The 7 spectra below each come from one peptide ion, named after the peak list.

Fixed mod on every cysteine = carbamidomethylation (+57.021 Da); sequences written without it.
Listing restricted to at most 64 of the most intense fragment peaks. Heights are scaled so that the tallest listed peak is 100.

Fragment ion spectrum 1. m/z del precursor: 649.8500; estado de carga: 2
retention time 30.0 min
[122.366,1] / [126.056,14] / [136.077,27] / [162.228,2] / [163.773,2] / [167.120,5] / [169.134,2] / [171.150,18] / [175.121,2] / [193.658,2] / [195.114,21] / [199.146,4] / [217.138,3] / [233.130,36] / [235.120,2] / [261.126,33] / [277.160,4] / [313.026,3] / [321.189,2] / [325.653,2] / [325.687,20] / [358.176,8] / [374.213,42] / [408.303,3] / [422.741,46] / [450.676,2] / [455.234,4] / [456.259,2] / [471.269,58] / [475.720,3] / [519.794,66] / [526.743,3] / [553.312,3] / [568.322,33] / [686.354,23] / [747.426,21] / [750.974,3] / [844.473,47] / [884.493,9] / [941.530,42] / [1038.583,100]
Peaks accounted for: 175.121 = y1 +R; 456.259 = y4 +PPS; 553.312 = y5 +P; 325.687 = y6++ +P; 747.426 = y7 +P; 374.213 = y7++; 844.473 = y8 +P; 422.741 = y8++; 941.530 = y9 +P; 471.269 = y9++; 1038.583 = y10 +P; 519.794 = y10++; 568.322 = y11++ +P; 261.126 = b2 +YP; 358.176 = b3 +P; 455.234 = b4 +P; 233.130 = a2; 167.120 = internal PP-CO; 195.114 = internal PP; 136.077 = Y immonium
Proposed peptides: {"YPPPPPPPPPSR": "90%"}
Modifications: none
Protein: Probable ATP-dependent RNA helicase DDX17 (DDX17, Q92841)
Residues whose order the peaks leave open: P9-S11

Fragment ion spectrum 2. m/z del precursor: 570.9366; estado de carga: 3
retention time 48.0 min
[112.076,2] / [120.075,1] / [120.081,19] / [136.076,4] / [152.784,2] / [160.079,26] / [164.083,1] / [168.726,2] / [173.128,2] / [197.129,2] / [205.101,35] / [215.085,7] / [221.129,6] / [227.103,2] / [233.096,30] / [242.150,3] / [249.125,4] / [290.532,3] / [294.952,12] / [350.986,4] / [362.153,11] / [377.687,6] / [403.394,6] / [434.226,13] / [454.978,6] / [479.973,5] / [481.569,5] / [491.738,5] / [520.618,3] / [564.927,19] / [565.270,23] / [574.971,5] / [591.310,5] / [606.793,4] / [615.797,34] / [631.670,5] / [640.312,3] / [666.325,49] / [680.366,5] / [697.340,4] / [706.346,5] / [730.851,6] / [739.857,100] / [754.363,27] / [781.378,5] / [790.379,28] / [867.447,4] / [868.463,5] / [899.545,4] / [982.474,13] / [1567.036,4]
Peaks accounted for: 640.312 = y5; 697.340 = y6 +G; 754.363 = y7 +G; 377.687 = y7++; 867.447 = y8 +L; 434.226 = y8++; 982.474 = y9 +D; 491.738 = y9++; 565.270 = y10++ +F; 615.797 = y11++ +T; 666.325 = y12++ +T; 739.857 = y13++ +F; 790.379 = y14++ +T; 233.096 = b2 +MT; 606.793 = y11-H2O++; 730.851 = y13-H2O++; 781.378 = y14-H2O++; 215.085 = b2-H2O; 362.153 = b3-H2O; 205.101 = a2; 564.927 = precursor-H2O+++; 221.129 = internal TF-CO; 249.125 = internal TF; 120.081 = F immonium
Proposed peptides: {"MTFTTFDLGGHEQAR": "99%"}
Modifications: none
Protein: Small COPII coat GTPase SAR1A (SAR1A, Q9NR31)
Residues whose order the peaks leave open: H11-R15

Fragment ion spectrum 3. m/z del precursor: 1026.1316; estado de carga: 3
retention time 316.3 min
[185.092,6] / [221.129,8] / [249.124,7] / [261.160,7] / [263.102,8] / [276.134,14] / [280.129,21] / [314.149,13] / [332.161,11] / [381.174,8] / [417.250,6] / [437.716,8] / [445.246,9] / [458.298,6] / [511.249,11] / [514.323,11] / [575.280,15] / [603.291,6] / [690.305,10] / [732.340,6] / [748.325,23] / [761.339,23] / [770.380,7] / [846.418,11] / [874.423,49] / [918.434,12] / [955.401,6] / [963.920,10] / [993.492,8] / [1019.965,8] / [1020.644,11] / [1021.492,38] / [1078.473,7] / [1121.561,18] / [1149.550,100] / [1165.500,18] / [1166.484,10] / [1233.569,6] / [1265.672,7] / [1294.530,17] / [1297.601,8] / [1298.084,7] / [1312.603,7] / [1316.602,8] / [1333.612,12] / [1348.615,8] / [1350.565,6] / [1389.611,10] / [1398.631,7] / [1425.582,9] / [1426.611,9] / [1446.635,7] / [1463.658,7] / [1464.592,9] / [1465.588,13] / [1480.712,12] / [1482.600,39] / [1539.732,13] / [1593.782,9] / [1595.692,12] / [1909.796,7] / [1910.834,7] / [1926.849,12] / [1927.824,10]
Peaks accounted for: 280.129 = y2 +FN; 381.174 = y3 +T; 748.325 = y6 +HET; 918.434 = y8 +GI; 1078.473 = y9 +C; 1165.500 = y10 +S; 1294.530 = y11 +E; 1425.582 = y12 +M; 1482.600 = y13 +G; 1595.692 = y14 +L; 1926.849 = y17 +PSF; 963.920 = y17++; 690.305 = b5; 761.339 = b6 +A; 874.423 = b7 +L; 437.716 = b7++; 1021.492 = b8 +F; 511.249 = b8++; 1149.550 = b9 +Q; 575.280 = b9++; 1480.712 = b12 +PSF; 1593.782 = b13 +L; 1297.601 = b22++; 1398.631 = b24++ +TT; 263.102 = y2-NH3; 1464.592 = y13-H2O; 1465.588 = y13-NH3; 1909.796 = y17-NH3; 955.401 = y17-NH3++; 1298.084 = y23-NH3++; 1316.602 = b11-NH3; 1463.658 = b12-NH3; 732.340 = b12-NH3++; 1389.611 = b24-H2O++; 993.492 = a8; 1121.561 = a9; 185.092 = internal PS; 221.129 = internal TF-CO; 249.124 = internal TF; 261.160 = internal LF; 276.134 = internal FQ; 314.149 = internal PSF-H2O; 332.161 = internal PSF; 445.246 = internal PSFL
Proposed peptides: {"FRCPEALFQPSFLGMESCGIHETTFN via the M+1 peak": "90%"}
Modifications: only the fixed ones
Residues whose order the peaks leave open: F1-E5, P10-F12, G19-I20, H21-E22, F25-N26

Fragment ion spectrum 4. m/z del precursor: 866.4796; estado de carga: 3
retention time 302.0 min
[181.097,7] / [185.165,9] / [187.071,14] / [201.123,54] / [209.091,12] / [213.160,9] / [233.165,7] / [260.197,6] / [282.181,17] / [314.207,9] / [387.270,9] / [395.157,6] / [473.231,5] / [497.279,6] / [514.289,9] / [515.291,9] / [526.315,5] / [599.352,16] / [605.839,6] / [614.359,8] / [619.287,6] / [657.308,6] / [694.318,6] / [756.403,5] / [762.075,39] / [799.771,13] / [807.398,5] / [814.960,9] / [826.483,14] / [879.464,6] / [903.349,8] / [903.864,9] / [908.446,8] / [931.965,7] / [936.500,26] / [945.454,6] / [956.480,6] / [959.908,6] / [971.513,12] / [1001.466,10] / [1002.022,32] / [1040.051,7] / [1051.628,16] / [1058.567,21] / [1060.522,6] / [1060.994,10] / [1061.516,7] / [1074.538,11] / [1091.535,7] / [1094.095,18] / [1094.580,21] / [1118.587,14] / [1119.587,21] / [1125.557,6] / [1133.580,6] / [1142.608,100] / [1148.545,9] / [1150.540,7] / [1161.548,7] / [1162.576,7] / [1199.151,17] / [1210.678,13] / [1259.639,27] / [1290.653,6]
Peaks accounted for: 260.197 = y2 +LK; 1210.678 = y11; 605.839 = y11++; 814.960 = y14++ +YRV; 936.500 = y16++ +NE; 1002.022 = y17++ +M; 1058.567 = y18++ +L; 1142.608 = y20++ +PA; 762.075 = y20+++; 1199.151 = y21++ +L; 799.771 = y21+++; 201.123 = b2 +TV; 314.207 = b3 +L; 282.181 = internal LPA
Proposed peptides: {"TVLPALMNEYRVPELNVQNGVLK": "90%"}
Modifications: none
Protein: Splicing factor 3B subunit 1 (SF3B1, O75533)
Residues whose order the peaks leave open: T1-V2, P4-A5, N8-E9, Y10-V12, P13-V21, L22-K23

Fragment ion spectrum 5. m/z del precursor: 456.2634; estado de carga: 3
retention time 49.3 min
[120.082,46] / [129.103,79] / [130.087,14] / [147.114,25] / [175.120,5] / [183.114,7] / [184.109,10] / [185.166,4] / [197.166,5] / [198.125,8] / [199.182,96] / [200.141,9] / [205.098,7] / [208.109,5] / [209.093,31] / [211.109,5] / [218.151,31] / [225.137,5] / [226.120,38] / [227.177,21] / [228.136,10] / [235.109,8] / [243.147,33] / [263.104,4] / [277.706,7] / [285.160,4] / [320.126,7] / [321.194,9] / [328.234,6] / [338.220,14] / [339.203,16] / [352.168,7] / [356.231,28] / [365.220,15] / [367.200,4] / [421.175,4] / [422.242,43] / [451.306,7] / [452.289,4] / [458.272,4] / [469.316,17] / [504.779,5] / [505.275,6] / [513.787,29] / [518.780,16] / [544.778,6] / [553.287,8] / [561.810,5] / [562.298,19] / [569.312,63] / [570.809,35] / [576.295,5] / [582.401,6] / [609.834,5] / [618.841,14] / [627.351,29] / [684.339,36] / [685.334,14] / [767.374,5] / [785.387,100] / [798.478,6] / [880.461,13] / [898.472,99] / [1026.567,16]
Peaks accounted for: 147.114 = y1 +K; 218.151 = y2 +A; 365.220 = y3 +F; 183.114 = y3++; 422.242 = y4 +G; 569.312 = y5 +F; 285.160 = y5++; 684.339 = y6 +D; 785.387 = y7 +T; 898.472 = y8 +L; 1026.567 = y9 +K; 513.787 = y9++; 228.136 = b2 +(carb)-AI; 469.316 = b4 +LK; 582.401 = b5 +L; 798.478 = b7 +TD; 129.103 = y1-H2O; 130.087 = y1-NH3; 767.374 = y7-H2O; 880.461 = y8-H2O; 504.779 = y9-H2O++; 505.275 = y9-NH3++; 451.306 = b4-H2O; 452.289 = b4-NH3; 200.141 = a2; 199.182 = internal IL-CO; 205.098 = internal FG; 227.177 = internal IL; 235.109 = internal DF-CO; 263.104 = internal DF; 320.126 = internal DFG; 352.168 = internal FGF; 421.175 = internal TDFG; 120.082 = F immonium
Proposed peptides: {"(carb)-AILKLTDFGFAK": "99%"}
Modifications: carbamylation on the N-terminus
Protein: MAP kinase-activated protein kinase 2 (MAPKAPK2, P49137)
Residues whose order the peaks leave open: A1-I2

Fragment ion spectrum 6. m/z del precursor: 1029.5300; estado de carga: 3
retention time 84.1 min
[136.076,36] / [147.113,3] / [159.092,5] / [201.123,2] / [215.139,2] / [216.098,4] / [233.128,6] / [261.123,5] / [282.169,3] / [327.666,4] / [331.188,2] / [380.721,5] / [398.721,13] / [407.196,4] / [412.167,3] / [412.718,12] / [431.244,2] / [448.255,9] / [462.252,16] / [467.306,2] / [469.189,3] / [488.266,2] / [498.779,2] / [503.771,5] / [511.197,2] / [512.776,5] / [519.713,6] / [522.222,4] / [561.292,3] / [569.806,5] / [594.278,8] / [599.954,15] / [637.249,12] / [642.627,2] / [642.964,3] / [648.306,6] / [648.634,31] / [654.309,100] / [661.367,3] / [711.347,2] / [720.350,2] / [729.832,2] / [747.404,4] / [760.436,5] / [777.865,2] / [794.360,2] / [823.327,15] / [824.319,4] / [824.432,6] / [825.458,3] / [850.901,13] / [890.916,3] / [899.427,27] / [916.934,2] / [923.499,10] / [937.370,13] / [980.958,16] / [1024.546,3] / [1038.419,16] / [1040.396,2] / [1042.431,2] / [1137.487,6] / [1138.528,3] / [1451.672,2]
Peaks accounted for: 147.113 = y1 +K; 407.196 = y3 +ME; 522.222 = y4 +D; 637.249 = y5 +D; 823.327 = y6 +W; 412.167 = y6++; 937.370 = y7 +N; 469.189 = y7++; 1038.419 = y8 +T; 519.713 = y8++; 729.832 = y12++; 794.360 = y13++ +E; 850.901 = y14++ +I; 899.427 = y15++ +P; 980.958 = y16++ +Y; 216.098 = b2 +QS; 511.197 = y8-NH3++; 890.916 = y15-NH3++; 136.076 = Y immonium; 159.092 = W immonium
Proposed peptides: {"QSKRGILTLKYPIEHGIITNWDDMEK via the M+1 peak": "85%", "Q(deam)SKRGILTLKYPIEHGIITNWDDMEK": "5%"}
Modifications: none
Residues whose order the peaks leave open: Q1-S2, K3-K10, H15-I18, M24-E25

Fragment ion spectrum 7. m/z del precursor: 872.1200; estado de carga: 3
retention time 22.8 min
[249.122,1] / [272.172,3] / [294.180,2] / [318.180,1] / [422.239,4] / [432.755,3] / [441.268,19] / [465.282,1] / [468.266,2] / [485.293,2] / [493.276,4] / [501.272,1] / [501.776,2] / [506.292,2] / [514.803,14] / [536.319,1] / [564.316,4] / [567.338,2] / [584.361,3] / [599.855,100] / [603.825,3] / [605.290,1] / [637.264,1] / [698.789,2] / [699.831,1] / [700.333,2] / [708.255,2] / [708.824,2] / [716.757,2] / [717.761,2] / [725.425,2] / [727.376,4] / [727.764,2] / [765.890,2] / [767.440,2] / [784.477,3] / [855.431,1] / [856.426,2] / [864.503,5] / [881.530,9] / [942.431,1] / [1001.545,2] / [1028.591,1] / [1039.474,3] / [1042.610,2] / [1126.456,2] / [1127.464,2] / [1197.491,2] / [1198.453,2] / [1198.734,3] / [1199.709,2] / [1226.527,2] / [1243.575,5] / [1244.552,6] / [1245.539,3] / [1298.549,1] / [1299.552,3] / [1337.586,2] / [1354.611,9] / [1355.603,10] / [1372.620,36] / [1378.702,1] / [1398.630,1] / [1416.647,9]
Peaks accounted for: 272.172 = y2 +PR; 485.293 = y4 +GR; 584.361 = y5 +V; 784.477 = y7 +SI; 881.530 = y8 +P; 441.268 = y8++; 1028.591 = y9 +F; 514.803 = y9++; 599.855 = y11++ +AV; 468.266 = y4-NH3; 567.338 = y5-NH3; 864.503 = y8-NH3; 432.755 = y8-NH3++; 506.292 = y9-NH3++; 699.831 = b14-H2O++; 318.180 = internal AVF; 700.333 = b14-H2O++ 13C
Proposed peptides: {"GLCKAGFAGDDAPRAVFPSIVGRPR": "90%"}
Modifications: only the fixed ones
Residues whose order the peaks leave open: G1-R14, A15-V16, S19-I20, G22-R23, P24-R25

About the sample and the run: Organism of origin: Homo sapiens. Fragmentation = HCD.